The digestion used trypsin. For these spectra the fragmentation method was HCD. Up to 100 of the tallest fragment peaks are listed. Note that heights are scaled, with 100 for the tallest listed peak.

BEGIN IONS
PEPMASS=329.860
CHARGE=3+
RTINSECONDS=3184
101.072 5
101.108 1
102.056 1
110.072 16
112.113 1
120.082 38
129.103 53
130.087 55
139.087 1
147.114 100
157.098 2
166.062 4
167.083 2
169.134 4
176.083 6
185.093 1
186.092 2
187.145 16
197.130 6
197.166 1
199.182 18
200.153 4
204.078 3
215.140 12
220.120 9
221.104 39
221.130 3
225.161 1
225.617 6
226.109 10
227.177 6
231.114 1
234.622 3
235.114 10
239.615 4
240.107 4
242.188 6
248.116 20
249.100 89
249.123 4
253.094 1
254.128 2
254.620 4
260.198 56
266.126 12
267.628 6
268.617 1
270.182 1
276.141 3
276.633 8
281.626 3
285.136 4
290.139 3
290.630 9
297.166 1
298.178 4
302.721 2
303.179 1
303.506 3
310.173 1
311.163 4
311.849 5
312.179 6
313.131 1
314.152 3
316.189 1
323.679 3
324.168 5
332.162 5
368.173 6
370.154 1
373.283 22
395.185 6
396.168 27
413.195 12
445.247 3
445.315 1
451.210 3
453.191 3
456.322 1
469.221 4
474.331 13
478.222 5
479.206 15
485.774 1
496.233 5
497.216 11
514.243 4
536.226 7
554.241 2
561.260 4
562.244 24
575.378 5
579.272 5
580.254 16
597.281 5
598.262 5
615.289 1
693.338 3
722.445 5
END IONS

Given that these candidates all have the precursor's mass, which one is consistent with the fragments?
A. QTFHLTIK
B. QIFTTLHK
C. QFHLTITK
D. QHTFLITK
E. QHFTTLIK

Best fit: E

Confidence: very strong, 99%
Peak annotations:
a1 101.072
Imm-K 101.108
Imm-H 110.072
Imm-F 120.082
y1-H2O 129.103
y1-NH3 130.087
y1 147.114
y3++ 187.145
internal TL-H2O 197.130
internal LI-CO 199.182
internal TL 215.140
internal FT-CO 221.130
internal LI 227.177
internal FT-H2O 231.114
y2-H2O 242.188
b2-H2O 248.116
b2-NH3 249.100
internal FT 249.123
y2 260.198
b2 266.126
internal HF 285.136
internal TTL-H2O 298.178
internal TTL 316.189
y3 373.283
b3-H2O 395.185
b3-NH3 396.168
b3 413.195
y4-H2O 456.322
y4 474.331
b4-H2O 496.233
b4-NH3 497.216
b4 514.243
y5 575.378
b5-H2O 597.281
b5-NH3 598.262
b5 615.289
y6 722.445